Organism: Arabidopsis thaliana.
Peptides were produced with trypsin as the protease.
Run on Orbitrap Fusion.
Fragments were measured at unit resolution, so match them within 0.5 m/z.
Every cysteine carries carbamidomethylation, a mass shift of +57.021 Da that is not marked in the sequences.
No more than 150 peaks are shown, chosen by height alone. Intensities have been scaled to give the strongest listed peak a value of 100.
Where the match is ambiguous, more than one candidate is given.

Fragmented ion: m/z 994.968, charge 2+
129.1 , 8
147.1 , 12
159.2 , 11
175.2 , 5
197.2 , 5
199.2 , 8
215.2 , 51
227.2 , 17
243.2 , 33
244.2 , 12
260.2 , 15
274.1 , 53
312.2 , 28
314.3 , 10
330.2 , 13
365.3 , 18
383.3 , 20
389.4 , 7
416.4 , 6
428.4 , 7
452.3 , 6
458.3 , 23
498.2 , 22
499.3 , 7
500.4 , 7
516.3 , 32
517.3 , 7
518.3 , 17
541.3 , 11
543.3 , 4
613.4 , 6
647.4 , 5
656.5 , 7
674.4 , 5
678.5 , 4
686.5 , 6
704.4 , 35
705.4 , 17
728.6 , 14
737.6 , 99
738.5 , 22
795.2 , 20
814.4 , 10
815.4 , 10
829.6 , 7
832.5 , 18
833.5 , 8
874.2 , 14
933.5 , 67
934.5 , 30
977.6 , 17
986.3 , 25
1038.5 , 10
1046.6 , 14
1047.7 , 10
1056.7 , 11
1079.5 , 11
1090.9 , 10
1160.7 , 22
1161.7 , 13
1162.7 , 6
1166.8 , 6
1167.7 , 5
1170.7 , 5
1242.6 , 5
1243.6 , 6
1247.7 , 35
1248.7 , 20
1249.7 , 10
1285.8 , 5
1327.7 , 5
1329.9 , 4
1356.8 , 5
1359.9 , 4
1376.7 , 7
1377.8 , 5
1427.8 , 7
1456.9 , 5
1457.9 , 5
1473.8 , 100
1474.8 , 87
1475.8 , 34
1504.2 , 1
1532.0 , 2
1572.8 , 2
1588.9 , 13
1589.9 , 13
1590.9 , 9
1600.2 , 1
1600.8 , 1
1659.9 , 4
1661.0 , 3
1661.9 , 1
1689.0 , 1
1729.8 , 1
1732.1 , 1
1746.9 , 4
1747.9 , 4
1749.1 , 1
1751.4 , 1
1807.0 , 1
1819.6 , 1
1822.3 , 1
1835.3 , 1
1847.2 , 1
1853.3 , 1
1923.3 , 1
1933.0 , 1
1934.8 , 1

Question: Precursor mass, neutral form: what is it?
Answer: 1987.921 Da, which is the difference m/z − 1.00728 multiplied by 2.

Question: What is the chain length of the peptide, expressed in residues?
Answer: A total of 18 residues.

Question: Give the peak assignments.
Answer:
129.1  y1-H2O
147.1  y1
215.2  a2
243.2  b2
260.2  y2
312.2  b3-H2O
330.2  b3
383.3  b4-H2O
389.4  y3
498.2  b5-H2O
500.4  y4-H2O
516.3  b5
517.3  b5 M+1
518.3  y4
613.4  b6
647.4  y5
686.5  y6-H2O
704.4  y6
705.4  y6 M+1
728.6  y13-H2O²⁺
737.6  y13²⁺
795.2  y14²⁺
814.4  y7-H2O
829.6  b8
832.5  y7
833.5  y7 M+1
874.2  y16²⁺
933.5  y8
934.5  y8 M+1
986.3  precursor-H2O²⁺
1038.5  b10-H2O
1046.6  y9
1047.7  y9 M+1
1056.7  b10
1160.7  y10
1161.7  y10 M+1
1247.7  y11
1248.7  y11 M+1
1285.8  b12
1359.9  y12-NH3
1376.7  y12
1377.8  y12 M+1
1473.8  y13
1474.8  y13 M+1
1588.9  y14
1589.9  y14 M+1
1600.8  b15
1659.9  y15
1661.0  y15 M+1
1746.9  y16
1747.9  y16 M+1

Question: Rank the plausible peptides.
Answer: EISADPESNITQGEEEIK - high